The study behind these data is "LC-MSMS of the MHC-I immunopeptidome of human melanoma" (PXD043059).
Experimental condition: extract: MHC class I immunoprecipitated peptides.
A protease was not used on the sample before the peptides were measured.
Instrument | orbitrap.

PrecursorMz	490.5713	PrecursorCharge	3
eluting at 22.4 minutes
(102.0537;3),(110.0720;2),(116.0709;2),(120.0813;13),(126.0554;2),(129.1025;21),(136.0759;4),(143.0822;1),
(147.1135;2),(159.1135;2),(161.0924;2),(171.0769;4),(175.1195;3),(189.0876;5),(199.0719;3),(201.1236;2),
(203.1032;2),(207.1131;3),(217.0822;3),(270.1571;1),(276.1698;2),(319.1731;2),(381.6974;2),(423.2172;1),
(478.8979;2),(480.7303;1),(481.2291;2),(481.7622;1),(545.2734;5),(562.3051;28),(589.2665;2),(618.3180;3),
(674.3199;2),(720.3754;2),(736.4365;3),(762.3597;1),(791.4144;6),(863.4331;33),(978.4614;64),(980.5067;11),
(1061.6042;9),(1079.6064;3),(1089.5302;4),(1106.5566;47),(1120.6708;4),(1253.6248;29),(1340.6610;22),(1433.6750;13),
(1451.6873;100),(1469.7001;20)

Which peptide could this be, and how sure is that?
ESFKDTAESRSGR - 99%

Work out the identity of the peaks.
102.0537 a1 | 120.0813 immonium F | 175.1195 y1 | 189.0876 a2 | 199.0719 b2-18 | 217.0822 b2 | 276.1698 FK internal | 319.1731 y3 | 381.6974 y7^2 | 423.2172 y8-18^2 | 480.7303 y9-18^2 | 562.3051 y5 | 589.2665 b5-18 | 674.3199 y6-17 | 863.4331 y8 | 978.4614 y9 | 1089.5302 y10-17 | 1106.5566 y10 | 1253.6248 y11 | 1340.6610 y12 | 1469.7001 p